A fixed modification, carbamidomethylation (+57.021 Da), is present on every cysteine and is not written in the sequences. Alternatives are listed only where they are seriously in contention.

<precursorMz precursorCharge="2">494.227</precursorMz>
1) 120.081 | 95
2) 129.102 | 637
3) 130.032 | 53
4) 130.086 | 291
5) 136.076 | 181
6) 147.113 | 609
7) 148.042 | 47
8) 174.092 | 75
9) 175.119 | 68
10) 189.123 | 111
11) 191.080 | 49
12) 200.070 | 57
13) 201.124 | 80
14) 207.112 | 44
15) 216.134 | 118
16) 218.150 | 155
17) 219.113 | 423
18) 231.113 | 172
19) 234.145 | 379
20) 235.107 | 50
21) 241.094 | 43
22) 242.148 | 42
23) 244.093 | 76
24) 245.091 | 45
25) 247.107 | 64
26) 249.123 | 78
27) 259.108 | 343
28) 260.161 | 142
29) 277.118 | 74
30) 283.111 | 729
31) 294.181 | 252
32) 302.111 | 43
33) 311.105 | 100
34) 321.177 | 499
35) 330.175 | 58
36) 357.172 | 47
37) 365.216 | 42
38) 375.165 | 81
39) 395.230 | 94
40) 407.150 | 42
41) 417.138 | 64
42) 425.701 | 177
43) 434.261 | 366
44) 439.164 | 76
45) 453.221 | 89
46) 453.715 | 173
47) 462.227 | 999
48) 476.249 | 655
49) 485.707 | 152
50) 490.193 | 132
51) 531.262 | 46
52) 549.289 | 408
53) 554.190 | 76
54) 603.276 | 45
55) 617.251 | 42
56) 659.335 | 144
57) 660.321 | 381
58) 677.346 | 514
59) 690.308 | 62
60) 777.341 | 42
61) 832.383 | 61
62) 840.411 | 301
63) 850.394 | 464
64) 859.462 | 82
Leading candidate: M(ox)YQDLSSK
P(correct): 99%
Mods: oxidation on M1 | Chemical formula: C41H66N10O16S | Theoretical neutral mass: 986.4379 Da | Share of listed intensity explained: 61% | Bond coverage: 7 of 7
What each peak is:
mz,ion
129.102,y1-H2O
130.086,y1-NH3
136.076,immonium Y
147.113,y1
201.124,int. LS
216.134,y2-H2O
234.145,y2
244.093,int. QD
247.107,b2-CH4SO
283.111,a2
311.105,b2
321.177,y3
330.175,y6-H2O²⁺
375.165,b3-CH4SO
434.261,y4
439.164,b3
462.227,prec-CH4SO²⁺
490.193,b4-CH4SO
549.289,y5
554.190,b4
603.276,b5-CH4SO
659.335,y6-H2O
660.321,y6-NH3
677.346,y6
690.308,b6-CH4SO
777.341,b7-CH4SO
840.411,y7

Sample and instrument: Organism(s): Dicentrarchus labrax. Sample details: material: blood serum. Proteins were cut into peptides with trypsin. Instrument for these spectra: Orbitrap Exploris 480.